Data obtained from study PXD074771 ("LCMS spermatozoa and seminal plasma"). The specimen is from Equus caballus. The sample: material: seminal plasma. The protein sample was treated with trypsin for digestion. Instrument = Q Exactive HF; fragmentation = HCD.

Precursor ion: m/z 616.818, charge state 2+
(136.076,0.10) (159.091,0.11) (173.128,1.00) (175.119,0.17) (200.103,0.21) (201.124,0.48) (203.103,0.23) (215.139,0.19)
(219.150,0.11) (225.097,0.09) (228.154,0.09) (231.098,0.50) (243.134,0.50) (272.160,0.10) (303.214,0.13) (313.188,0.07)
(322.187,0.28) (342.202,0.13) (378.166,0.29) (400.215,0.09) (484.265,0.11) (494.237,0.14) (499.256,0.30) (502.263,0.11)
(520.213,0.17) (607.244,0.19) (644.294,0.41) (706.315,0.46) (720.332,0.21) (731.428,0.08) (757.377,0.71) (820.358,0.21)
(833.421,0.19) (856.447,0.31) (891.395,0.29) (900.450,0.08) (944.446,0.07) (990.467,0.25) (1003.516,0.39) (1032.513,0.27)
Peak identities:
  520.21 y4
  607.24 y5 +S
  720.33 y6 +I
  833.42 y7 +I
  1032.51 y9 +AQ
  201.12 b2 +TV
  272.16 b3 +A
  400.22 b4 +Q
  944.45 y8-NH3
  173.13 a2
  313.19 AQI internal
  136.08 immonium Y
Rank 1: TVAQIISHNSY - 0.99
Modified residues: none
Intensity explained: 30%
Cleavages seen: 6 of 10
Protein match: Serine protease 8 (PRSS8, F7BC37)
Location: 131-141
Order taken from the database: T1-V2, H8-Y11